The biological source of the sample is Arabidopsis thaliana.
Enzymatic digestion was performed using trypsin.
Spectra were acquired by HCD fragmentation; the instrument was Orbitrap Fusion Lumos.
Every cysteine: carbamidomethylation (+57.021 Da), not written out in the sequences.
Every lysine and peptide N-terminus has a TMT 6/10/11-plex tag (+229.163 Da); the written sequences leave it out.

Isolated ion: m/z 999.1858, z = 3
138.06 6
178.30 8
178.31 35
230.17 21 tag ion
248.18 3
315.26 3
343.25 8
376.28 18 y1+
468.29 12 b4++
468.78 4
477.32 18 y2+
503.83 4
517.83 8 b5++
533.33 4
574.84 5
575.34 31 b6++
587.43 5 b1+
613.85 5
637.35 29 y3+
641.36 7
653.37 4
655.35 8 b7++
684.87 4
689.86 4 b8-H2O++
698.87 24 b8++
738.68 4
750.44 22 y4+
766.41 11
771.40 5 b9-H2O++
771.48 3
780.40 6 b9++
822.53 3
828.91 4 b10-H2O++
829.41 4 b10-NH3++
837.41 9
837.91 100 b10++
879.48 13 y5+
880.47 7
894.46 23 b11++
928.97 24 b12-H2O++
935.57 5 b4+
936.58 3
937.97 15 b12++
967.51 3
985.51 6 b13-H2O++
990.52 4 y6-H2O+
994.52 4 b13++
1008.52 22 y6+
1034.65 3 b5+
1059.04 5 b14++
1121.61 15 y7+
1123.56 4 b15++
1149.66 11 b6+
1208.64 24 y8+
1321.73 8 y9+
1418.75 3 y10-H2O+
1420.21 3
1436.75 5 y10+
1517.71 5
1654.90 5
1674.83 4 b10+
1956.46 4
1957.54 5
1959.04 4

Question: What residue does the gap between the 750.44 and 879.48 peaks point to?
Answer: The difference is 129.04, which corresponds to glutamate (E), residue mass 129.04.

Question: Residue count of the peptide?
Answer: 19 residues in total.

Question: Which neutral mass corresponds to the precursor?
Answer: The m/z less the proton mass (1.00728), all multiplied by 3, is 2994.536 Da.

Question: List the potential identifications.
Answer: KYANVDCSYDLSLEELCTK, probability 0.99

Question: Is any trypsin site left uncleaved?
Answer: Total missed: 1 (after K1).

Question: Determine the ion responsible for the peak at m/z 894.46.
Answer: m/z 894.46 is identified as b11++, representing the first 11 residues (KYANVDCSYDL), charge 2+.